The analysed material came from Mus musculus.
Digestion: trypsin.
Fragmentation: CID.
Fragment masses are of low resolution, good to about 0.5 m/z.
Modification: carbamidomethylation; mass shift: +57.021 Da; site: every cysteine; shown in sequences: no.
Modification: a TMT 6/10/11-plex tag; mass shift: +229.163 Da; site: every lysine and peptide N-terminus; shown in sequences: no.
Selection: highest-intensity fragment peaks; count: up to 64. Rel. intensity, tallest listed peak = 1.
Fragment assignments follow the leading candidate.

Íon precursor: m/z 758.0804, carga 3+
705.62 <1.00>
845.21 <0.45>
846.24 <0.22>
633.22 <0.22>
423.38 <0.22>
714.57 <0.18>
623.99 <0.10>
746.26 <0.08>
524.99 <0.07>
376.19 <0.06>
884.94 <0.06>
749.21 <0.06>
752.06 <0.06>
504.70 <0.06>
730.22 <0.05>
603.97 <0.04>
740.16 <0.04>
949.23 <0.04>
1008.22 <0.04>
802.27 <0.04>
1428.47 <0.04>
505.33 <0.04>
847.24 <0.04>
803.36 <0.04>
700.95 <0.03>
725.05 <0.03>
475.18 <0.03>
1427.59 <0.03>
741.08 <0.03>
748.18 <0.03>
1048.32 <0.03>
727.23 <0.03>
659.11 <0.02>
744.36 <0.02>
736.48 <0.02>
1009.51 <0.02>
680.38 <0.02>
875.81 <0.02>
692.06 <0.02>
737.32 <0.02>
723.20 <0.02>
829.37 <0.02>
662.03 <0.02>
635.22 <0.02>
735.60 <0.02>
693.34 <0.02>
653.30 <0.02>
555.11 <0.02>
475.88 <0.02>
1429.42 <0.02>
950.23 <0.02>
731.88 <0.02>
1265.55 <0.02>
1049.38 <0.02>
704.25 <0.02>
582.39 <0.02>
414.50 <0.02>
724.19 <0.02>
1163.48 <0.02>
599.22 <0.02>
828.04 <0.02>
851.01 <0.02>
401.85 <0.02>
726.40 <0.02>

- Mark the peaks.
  {"y1": 376.19, "y4": 748.18, "y5": 845.21, "y5++": 423.38, "y6": 1008.22, "y6++": 504.70, "y7++": 555.11, "y9++": 662.03, "y10++": 735.60, "b6": 802.27, "b8": 1048.32, "b9": 1163.48, "b10++": 633.22, "b11": 1427.59, "b11++": 714.57, "y4-H2O": 730.22, "b10-H2O++": 623.99, "b11-H2O++": 705.62, "y5 M+1": 846.24, "b8 M+1": 1049.38}

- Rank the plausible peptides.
  FVGLGVFVDTYPNEEK
Est. probability: 99%
Other contenders: n/a

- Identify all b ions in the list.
  b6, b8, b9, b10 and b11.